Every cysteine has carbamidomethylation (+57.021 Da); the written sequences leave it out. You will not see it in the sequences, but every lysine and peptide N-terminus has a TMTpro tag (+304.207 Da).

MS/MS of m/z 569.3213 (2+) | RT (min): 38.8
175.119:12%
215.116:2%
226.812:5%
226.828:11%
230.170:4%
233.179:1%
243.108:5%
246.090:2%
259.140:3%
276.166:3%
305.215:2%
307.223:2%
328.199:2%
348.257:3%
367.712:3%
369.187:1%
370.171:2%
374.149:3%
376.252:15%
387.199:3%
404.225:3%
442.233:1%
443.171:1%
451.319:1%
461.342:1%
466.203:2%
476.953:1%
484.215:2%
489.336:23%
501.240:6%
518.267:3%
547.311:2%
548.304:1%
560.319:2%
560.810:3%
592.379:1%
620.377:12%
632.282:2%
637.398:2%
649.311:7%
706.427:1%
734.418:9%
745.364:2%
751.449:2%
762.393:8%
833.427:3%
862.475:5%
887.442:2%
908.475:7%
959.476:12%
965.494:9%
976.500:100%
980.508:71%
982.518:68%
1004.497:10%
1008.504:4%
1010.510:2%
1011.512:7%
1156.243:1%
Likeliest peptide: AIMNQTR
Reliability: almost certain, 99%
Modifications: only the fixed ones; Theoretical neutral mass: 1136.6297 Da; Mass error: -1.4 ppm; Measured neutral mass: 1136.628 Da
Fragment assignments: y1+ (175.119), y2-NH3+ (259.140), y2+ (276.166), whole tag (305.215), a1+ (348.257), MNQ internal (374.149), b1+ (376.252), y3-NH3+ (387.199), y3+ (404.225), a2+ (461.342), b2+ (489.336), y4-NH3+ (501.240), y4+ (518.267), prec-H2O++ (560.319), prec-NH3++ (560.810), a3+ (592.379), b3+ (620.377), y5-NH3+ (632.282), y5+ (649.311), a4+ (706.427), b4+ (734.418), y6-NH3+ (745.364), y6+ (762.393), b5+ (862.475)

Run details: Protein digestion was performed with trypsin. Acquired on Orbitrap Fusion Lumos.